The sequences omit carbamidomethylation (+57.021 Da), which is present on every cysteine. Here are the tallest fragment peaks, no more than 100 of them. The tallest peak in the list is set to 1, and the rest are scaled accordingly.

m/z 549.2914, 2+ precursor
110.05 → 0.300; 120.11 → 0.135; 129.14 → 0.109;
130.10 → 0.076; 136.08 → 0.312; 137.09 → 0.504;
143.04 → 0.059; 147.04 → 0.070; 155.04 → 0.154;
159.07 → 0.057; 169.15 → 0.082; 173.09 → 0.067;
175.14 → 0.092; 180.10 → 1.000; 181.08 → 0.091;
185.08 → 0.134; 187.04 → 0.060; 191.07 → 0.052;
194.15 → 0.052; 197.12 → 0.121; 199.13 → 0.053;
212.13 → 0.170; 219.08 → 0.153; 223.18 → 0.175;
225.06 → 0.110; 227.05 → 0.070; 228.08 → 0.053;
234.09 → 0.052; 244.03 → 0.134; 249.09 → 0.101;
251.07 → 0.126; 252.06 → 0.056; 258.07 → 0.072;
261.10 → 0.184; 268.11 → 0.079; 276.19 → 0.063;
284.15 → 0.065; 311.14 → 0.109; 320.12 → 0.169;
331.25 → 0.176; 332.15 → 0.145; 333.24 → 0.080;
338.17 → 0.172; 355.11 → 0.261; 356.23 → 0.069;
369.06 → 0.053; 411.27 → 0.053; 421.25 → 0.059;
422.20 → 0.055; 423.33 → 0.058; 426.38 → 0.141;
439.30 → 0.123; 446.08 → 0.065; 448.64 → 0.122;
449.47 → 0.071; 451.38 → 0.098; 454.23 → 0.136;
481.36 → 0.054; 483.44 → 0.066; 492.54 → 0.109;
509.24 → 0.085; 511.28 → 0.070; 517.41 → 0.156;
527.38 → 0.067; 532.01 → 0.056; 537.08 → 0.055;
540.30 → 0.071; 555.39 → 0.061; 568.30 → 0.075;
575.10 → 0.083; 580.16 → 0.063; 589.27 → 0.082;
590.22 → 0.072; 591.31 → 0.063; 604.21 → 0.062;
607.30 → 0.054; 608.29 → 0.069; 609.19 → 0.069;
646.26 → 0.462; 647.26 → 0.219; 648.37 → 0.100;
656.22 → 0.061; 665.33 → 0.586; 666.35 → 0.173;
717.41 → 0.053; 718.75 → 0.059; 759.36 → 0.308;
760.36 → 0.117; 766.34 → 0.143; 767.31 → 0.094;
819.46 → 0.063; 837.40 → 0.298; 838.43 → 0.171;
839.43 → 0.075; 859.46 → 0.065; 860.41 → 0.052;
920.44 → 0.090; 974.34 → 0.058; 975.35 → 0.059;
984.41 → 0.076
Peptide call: IM(ox)ATPEQVGK(+8)
Confidence in the match: 0.99
Molecular formula: C40[13C]6H80N10[15N]2O16S
Calculated mass: 1096.5678 Da
Error: +0.4 ppm
Intensity explained: 28%
Protein: X-ray repair cross-complementing protein 6 (XRCC6, P12956)
Location: 452-461
Measured neutral mass: 1096.568 Da
Order not fixed by the main ion series: none
Assignments:
| m/z | ion |
|---|---|
| 155.04 | y1 |
| 212.13 | y2 |
| 311.14 | y3 |
| 439.30 | y4 |
| 568.30 | y5 |
| 665.33 | y6 |
| 766.34 | y7 |
| 837.40 | y8 |
| 984.41 | y9 |
| 261.10 | b2 |
| 332.15 | b3 |
| 137.09 | y1-H2O |
| 194.15 | y2-H2O |
| 421.25 | y4-H2O |
| 819.46 | y8-H2O |
| 759.36 | a7 |
| 540.30 | precursor-H2O++ |
| 666.35 | y6 13C |
| 838.43 | y8 13C |

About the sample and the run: Sample from Homo sapiens. MS instrument: Orbitrap Fusion. Expect fragment mass errors of up to 0.5 m/z.